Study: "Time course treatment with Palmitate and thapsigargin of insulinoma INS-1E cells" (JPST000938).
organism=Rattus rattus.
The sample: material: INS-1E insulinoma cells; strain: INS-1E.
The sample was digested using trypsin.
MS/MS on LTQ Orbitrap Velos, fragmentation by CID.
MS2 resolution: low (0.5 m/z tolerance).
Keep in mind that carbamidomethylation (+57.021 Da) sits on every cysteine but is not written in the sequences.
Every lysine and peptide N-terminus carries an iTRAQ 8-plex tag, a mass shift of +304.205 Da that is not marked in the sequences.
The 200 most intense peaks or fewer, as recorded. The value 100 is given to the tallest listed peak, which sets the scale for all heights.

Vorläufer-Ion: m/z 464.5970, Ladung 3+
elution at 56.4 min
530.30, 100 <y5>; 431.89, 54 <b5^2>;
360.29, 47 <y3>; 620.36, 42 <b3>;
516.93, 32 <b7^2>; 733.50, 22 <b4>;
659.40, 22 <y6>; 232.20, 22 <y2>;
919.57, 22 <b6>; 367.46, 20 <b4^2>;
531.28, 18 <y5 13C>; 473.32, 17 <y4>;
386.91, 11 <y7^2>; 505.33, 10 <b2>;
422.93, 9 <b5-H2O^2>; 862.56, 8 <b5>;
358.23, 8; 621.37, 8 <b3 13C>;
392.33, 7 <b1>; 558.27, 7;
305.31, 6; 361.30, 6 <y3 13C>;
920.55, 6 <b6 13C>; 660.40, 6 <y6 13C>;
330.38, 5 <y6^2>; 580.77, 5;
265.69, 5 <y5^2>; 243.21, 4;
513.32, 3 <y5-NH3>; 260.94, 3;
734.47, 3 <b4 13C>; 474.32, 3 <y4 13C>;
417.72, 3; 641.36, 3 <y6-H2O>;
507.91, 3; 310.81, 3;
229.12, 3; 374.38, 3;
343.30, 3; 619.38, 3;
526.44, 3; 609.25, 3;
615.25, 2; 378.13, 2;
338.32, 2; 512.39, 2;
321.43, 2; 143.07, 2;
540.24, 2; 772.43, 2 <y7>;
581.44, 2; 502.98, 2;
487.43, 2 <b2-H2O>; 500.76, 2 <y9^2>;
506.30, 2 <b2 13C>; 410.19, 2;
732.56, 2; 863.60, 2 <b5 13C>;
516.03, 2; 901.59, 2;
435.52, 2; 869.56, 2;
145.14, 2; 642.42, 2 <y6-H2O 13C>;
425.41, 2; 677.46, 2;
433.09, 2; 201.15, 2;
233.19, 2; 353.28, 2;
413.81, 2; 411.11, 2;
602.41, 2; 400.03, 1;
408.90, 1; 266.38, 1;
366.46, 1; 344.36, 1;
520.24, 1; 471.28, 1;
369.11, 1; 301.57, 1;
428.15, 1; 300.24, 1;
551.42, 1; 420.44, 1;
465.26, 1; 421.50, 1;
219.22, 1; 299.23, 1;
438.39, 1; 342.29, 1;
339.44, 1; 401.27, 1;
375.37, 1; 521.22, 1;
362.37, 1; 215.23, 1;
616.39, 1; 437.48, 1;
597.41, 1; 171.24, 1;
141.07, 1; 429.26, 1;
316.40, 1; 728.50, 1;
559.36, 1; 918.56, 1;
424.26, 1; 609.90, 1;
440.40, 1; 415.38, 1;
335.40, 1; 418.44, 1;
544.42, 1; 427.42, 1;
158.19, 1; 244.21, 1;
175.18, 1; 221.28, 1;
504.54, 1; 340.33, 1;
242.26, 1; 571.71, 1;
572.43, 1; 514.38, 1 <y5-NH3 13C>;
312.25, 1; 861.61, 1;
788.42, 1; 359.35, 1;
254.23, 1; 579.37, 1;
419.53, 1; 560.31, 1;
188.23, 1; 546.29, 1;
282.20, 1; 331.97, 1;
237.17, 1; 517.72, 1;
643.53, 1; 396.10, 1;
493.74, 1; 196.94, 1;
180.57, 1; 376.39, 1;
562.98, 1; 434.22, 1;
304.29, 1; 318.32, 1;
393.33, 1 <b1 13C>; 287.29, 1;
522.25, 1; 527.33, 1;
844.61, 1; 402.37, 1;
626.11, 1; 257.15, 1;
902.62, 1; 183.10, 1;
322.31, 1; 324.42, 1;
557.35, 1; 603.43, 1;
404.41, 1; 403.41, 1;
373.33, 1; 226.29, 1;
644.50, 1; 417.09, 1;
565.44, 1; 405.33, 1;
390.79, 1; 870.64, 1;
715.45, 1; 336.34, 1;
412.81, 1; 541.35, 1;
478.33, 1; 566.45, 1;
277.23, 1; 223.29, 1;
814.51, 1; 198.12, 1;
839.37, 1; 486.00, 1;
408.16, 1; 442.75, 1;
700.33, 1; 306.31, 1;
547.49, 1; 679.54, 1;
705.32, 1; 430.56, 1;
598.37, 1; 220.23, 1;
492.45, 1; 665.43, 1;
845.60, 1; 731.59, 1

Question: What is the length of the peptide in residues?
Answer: A total of 10 residues.

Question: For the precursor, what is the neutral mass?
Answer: First m/z − 1.00728, then × 3: 1390.769 Da.

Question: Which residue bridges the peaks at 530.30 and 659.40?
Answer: A gap of 129.10 fits glutamate (E), residue mass 129.04.

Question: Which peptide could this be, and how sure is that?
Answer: SLDLEGLQGR, 99%